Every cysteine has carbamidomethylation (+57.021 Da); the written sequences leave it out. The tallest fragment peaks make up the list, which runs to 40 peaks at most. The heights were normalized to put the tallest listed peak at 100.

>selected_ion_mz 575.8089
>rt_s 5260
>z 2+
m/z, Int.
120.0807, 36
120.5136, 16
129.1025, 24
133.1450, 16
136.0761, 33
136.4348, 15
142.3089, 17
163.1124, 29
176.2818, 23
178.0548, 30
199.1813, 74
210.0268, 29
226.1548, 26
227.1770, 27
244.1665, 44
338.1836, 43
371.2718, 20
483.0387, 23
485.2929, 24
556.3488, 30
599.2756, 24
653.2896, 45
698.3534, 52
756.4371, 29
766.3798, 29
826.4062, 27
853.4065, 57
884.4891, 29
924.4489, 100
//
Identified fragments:
| m/z | ion |
|---|---|
| 338.1836 | y2 |
| 653.2896 | y5 |
| 766.3798 | y6 |
| 853.4065 | y7 |
| 924.4489 | y8 |
| 227.1770 | b2 |
| 199.1813 | a2 |
| 136.0761 | Y immonium |
Assignment: LLASIAEDYR
Confidence: 0.99
PTMs: none
Formula: C51H83N13O17
Calculated mass: 1149.6030 Da
Matched intensity: 42%
Bonds covered: 5 of 9
Protein's organism: Homo sapiens

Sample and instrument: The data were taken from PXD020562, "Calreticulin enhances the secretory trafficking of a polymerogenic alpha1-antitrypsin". The specimen is from Homo sapiens. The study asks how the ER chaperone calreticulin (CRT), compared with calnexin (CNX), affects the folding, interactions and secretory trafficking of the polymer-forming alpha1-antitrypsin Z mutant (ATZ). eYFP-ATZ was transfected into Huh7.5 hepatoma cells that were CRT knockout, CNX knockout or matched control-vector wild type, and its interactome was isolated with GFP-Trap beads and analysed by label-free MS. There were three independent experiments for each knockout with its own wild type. Sample details: strain: Huh7.5; material: hepatoma cells; treatment: transfected with eYFP-ATZ; extract: GFP-Trap pull-down of eYFP-ATZ. Digestion of the proteins employed trypsin. The experiment used HCD for fragmentation.